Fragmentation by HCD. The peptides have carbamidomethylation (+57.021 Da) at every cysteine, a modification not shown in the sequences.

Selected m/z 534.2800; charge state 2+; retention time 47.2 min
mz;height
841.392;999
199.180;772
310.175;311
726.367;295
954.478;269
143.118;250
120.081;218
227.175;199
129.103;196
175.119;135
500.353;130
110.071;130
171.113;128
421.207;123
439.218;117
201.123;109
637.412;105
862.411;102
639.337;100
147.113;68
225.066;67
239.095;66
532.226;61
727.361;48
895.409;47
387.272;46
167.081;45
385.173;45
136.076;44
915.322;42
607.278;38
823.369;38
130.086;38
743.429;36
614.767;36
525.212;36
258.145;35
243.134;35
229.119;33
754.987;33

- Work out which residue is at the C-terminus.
  K = lysine.

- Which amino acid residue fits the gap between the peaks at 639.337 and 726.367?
  Difference 87.030, in line with serine (S) (residue mass 87.032).

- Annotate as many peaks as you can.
  * 129.103 = y1-H2O
* 130.086 = y1-NH3
* 136.076 = imm. Y
* 147.113 = y1
* 199.180 = a2
* 201.123 = int SL
* 227.175 = b2
* 229.119 = int LD
* 243.134 = int LE
* 310.175 = y2
* 421.207 = y3-H2O
* 439.218 = y3
* 639.337 = y5
* 726.367 = y6
* 841.392 = y7
* 954.478 = y8

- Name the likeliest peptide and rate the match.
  {"LLDSSLEYK": "90%"}

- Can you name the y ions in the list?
  y1, y2, y3, y5, y6, y7 and y8.

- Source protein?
  T-complex protein 1 subunit gamma (CCT3, P49368), residues 240 to 248.

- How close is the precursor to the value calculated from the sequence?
  The calculated m/z equals 534.2846; accordingly, the error equals -8.6 ppm.

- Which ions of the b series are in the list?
  b2.